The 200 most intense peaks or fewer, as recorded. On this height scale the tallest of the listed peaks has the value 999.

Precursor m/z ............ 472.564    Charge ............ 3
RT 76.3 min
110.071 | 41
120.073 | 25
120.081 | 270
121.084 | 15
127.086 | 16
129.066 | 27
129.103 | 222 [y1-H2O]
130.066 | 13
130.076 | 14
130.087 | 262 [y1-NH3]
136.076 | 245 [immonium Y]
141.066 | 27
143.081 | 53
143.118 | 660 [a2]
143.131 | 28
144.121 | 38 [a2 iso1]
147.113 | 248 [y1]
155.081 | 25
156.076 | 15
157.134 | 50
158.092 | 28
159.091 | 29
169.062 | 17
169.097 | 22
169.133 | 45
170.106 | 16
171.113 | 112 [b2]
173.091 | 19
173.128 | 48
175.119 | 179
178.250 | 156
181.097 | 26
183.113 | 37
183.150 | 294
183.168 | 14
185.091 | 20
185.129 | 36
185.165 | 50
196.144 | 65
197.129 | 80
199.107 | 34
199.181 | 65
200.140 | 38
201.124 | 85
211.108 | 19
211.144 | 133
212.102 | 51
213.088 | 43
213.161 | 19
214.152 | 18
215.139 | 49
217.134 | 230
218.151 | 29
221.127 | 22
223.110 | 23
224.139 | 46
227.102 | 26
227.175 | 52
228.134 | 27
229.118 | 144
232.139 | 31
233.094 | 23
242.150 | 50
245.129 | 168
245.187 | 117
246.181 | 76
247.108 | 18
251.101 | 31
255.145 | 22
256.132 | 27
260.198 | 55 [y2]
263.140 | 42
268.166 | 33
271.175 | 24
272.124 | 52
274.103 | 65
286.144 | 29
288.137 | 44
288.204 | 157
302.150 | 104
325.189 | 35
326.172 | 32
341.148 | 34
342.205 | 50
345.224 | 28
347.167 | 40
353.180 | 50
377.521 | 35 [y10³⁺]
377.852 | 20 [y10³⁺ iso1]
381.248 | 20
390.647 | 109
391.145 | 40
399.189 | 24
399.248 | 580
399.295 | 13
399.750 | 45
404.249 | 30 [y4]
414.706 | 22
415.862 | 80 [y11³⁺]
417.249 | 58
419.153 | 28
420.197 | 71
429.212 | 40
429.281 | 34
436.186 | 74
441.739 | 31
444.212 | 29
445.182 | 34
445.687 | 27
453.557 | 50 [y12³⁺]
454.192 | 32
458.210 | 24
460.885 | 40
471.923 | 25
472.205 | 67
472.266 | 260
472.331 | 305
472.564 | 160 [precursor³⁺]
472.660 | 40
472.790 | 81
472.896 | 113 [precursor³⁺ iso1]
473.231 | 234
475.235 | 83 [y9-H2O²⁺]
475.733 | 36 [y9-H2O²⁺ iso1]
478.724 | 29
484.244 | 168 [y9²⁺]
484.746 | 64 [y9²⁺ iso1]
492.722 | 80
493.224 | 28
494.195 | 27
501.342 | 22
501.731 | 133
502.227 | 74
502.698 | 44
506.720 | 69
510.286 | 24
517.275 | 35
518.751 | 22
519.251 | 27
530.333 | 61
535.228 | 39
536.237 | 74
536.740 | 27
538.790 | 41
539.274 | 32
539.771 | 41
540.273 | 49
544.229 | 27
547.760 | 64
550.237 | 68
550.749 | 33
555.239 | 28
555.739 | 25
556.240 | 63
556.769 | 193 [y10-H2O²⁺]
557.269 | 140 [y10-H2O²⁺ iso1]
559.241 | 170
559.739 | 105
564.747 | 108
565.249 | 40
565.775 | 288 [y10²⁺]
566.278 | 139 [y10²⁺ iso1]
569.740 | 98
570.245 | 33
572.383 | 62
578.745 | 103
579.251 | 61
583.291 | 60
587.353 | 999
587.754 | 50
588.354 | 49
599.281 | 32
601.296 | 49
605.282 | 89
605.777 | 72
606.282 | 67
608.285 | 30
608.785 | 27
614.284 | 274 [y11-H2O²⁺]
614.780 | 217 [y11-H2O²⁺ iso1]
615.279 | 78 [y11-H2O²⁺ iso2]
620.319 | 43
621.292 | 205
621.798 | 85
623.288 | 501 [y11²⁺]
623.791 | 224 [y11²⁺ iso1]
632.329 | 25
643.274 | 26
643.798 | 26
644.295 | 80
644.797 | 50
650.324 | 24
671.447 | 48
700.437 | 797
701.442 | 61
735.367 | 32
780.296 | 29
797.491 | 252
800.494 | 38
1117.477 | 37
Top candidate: GLDYPVSLEGSLK, carrying a calcium ion in place of two protons (+37.947 Da) at an undetermined site
Estimated confidence: tentative, 40%
Other candidates: anything else [tentative, 60%]

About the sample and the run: The sample comes from Moorella thermoacetica ATCC 39073. Sample conditions: strain: ATCC 39073. Digest: trypsin. Run on Orbitrap Fusion Lumos, fragmented with HCD.